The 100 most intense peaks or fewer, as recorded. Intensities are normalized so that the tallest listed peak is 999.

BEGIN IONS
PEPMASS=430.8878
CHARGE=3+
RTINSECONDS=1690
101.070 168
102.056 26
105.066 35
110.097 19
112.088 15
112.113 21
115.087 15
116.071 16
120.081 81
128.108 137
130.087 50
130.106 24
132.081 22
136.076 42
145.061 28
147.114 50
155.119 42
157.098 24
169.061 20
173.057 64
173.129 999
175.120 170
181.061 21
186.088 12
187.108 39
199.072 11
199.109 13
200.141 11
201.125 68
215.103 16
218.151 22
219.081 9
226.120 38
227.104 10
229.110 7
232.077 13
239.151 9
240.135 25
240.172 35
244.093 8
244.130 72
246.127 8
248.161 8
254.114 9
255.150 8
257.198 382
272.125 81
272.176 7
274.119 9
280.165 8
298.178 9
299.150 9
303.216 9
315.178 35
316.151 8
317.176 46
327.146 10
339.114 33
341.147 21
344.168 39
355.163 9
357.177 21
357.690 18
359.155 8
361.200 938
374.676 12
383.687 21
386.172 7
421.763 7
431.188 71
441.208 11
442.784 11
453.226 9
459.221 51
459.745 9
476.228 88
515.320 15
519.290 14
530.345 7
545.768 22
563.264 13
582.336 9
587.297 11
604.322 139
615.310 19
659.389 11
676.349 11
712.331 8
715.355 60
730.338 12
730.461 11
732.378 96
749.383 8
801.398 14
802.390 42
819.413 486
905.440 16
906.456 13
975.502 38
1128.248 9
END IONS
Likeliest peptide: TVDGVSQKDWR
Confidence in the match: confident
Modifications: none
Formula: C55H87N17O19
Calculated monoisotopic mass: 1289.6364 Da
Precursor error: +4.0 ppm
Share of listed intensity explained: 64%
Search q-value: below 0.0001
Neutral mass: 1289.642 Da
Stretches of unproven order: T1-V2
What each peak is: 112.088 [immonium R-NH3]; 145.061 [internal DG-CO]; 157.098 [internal GV]; 173.057 [internal DG]; 173.129 [a2]; 175.120 [y1]; 187.108 [internal VS]; 201.125 [b2]; 215.103 [internal VD]; 244.130 [internal KD]; 272.125 [internal VDG]; 316.151 [b3]; 355.163 [b4-H2O]; 357.690 [y5-H2O++]; 359.155 [internal DGVS]; 361.200 [y2]; 459.221 [internal SQKD]; 459.745 [y7++]; 476.228 [y3]; 545.768 [y9++]; 587.297 [y4-NH3]; 604.322 [y4]; 715.355 [y5-NH3]; 732.378 [y5]; 801.398 [y6-H2O]; 802.390 [y6-NH3]; 819.413 [y6]; 975.502 [y8]

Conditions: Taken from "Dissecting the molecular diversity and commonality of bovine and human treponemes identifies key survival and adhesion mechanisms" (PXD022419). Sample conditions: material: cell pellet. Proteins were proteolysed with trypsin. Analysis was carried out on Q Exactive.